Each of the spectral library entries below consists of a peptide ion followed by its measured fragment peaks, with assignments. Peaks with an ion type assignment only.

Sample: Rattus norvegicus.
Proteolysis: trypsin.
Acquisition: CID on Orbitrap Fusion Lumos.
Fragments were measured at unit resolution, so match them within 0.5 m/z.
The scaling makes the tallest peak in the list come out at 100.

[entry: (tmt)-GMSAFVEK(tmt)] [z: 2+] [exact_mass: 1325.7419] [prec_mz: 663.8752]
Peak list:
287.2 (I=17) <b1>
376.3 (I=75) <y1>
390.3 (I=16) <a2>
418.2 (I=34) <b2>
505.3 (I=75) <y2 or b3>
576.3 (I=47) <b4>
604.4 (I=54) <y3>
654.9 (I=100) <precursor-H2O^2+>
723.4 (I=57) <b5>
751.5 (I=54) <y4>
822.4 (I=83) <y5 or b6>
909.4 (I=57) <y6>
951.5 (I=71) <b7>
1040.6 (I=18) <y7>
Reliability: 99%

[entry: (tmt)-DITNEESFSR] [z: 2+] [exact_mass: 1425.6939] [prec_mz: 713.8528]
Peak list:
345.2 (I=30) <b1>
392.2 (I=4) <y3-NH3>
430.3 (I=7) <a2>
458.2 (I=12) <b2>
479.1 (I=4) <y4-NH3>
496.2 (I=44) <y4>
541.2 (I=4) <b3-H2O>
559.3 (I=14) <b3>
625.3 (I=44) <y5>
655.4 (I=4) <b4-H2O>
673.3 (I=20) <b4>
705.0 (I=100) <precursor-H2O^2+>
754.4 (I=6) <y6>
802.4 (I=50) <b5>
803.4 (I=4) <b5 13C>
868.4 (I=13) <y7>
931.5 (I=58) <b6>
932.3 (I=5) <b6 13C>
969.4 (I=37) <y8>
1000.5 (I=12) <b7-H2O>
1018.5 (I=19) <b7>
1082.5 (I=45) <y9>
1137.5 (I=7) <a8>
1147.5 (I=8) <b8-H2O>
1165.6 (I=11) <b8>
1252.6 (I=14) <b9>
Reliability: 99%

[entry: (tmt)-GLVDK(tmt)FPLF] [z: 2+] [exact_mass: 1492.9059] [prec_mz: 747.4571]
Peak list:
376.2 (I=17) <y3>
523.2 (I=13) <y4>
559.9 (I=75) <b6^2+>
614.4 (I=79) <b4>
664.9 (I=100) <b8^2+>
738.3 (I=31) <precursor-H2O^2+>
880.6 (I=66) <y5>
995.6 (I=14) <y6>
1094.6 (I=14) <y7>
1118.7 (I=19) <b6>
Reliability: 99%